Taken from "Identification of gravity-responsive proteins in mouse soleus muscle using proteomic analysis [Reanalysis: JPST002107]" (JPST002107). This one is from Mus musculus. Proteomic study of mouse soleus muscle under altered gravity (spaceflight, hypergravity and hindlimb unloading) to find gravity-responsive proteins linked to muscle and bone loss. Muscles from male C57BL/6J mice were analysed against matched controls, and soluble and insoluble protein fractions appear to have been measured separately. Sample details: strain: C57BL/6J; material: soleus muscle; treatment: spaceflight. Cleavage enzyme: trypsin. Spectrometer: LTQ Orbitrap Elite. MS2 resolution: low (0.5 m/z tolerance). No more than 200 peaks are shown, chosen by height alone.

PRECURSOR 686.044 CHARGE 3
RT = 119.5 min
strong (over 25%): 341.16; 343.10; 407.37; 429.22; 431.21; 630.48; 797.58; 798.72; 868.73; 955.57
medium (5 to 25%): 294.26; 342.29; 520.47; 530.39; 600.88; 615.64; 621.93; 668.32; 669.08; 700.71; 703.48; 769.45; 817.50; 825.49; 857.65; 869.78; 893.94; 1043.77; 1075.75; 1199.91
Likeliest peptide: [Carbamidomethyl]-KLDQDTVFALANYILFK (prob. 40%); else K[Carbamidomethyl]LDQDTVFALANYILFK (prob. 10%); else KLD[Carbamidomethyl]QDTVFALANYILFK (prob. 10%); else KLDQD[Carbamidomethyl]TVFALANYILFK (prob. 10%); else something unlisted (prob. 30%)
Measured neutral mass: 2055.110 Da
Fragment matches (top candidate): y6+ 797.58 | b11++ 630.48 | y3+ 407.37 | b7++ 429.22 | b16++ 955.57 | y7+ 868.73 | b9+ 1075.75 | b7+ 857.65 | y10+ 1199.91 | y4+ 520.47 | y2+ 294.26 | y12++ 700.71 | y7+ 13C 869.78 | b14++ 825.49